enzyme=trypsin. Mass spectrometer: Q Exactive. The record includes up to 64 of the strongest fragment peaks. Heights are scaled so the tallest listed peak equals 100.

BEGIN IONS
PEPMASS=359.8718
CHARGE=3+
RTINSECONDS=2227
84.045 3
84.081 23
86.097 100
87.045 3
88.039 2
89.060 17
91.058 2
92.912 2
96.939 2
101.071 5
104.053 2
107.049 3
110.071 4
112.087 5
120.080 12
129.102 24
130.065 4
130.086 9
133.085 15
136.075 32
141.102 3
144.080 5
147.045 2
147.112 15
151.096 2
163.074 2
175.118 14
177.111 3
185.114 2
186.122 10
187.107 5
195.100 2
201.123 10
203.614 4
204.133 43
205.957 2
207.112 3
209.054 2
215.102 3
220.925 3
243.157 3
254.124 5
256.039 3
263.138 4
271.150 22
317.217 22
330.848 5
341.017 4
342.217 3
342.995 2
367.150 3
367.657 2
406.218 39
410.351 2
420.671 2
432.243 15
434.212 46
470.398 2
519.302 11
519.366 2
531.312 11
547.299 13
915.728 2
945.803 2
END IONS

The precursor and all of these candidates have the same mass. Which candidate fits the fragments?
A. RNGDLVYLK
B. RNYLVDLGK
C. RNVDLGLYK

B, which is RNYLVDLGK. A count of matched b and y ions gives 2 for A, 8 for B and 2 for C.

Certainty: firm, 99%
Fragment annotation:
* 147.112 = y1
* 204.133 = y2
* 317.217 = y3
* 432.243 = y4
* 531.312 = y5
* 271.150 = b2
* 434.212 = b3
* 547.299 = b4
* 129.102 = y1-H2O
* 130.086 = y1-NH3
* 186.122 = y2-H2O
* 187.107 = y2-NH3
* 254.124 = b2-NH3
* 243.157 = a2
* 406.218 = a3
* 519.302 = a4
* 215.102 = int(VD)
* 84.081 = K-NH3 immonium
* 86.097 = L/I immonium
* 88.039 = D immonium
* 112.087 = R-NH3 immonium
* 136.075 = Y immonium